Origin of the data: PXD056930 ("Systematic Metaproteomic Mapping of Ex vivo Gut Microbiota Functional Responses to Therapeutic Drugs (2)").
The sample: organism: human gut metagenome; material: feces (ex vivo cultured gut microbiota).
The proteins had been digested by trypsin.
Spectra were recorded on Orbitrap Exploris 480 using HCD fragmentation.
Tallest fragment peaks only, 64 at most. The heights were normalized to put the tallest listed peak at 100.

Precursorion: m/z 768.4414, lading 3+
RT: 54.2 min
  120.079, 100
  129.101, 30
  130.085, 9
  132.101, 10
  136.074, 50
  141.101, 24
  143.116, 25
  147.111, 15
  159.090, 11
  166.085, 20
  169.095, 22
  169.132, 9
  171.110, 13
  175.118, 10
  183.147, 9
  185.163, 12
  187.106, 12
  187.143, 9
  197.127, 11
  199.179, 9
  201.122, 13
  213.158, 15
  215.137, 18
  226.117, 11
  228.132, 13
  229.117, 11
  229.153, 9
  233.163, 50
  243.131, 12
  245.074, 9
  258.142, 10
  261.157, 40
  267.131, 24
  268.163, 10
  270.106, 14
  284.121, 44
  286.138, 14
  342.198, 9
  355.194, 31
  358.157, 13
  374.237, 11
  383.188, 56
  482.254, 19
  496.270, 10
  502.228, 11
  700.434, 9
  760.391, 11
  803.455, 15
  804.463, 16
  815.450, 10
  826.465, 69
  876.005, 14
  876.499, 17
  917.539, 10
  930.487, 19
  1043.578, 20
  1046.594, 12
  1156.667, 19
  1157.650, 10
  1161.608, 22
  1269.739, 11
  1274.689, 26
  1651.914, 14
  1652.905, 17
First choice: GLPADVVPGDILLLDDGRVQLK [90%]
Elemental formula: C103H175N27O32 | Precursor error: +5.5 ppm | Cleavages seen: 11 of 21 | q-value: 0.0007 | Order not shown by the fragments: G1-L2, A4-V6, P8-I11, G17-L21
Peak identities: 147.111 = y1+ | 700.434 = y6+ | 815.450 = y7+ | 930.487 = y8+ | 1043.578 = y9+ | 1156.667 = y10+ | 1269.739 = y11+ | 1651.914 = y15+ | 826.465 = y15++ | 876.005 = y16++ | 171.110 = b2+ | 268.163 = b3+ | 129.101 = y1-H2O+ | 130.085 = y1-NH3+ | 143.116 = a2+ | 270.106 = internal PGD | 284.121 = internal PAD | 286.138 = internal ADV | 342.198 = internal DIL | 383.188 = internal PADV | 482.254 = internal PADVV | 496.270 = internal PGDIL | 1652.905 = y15+ 13C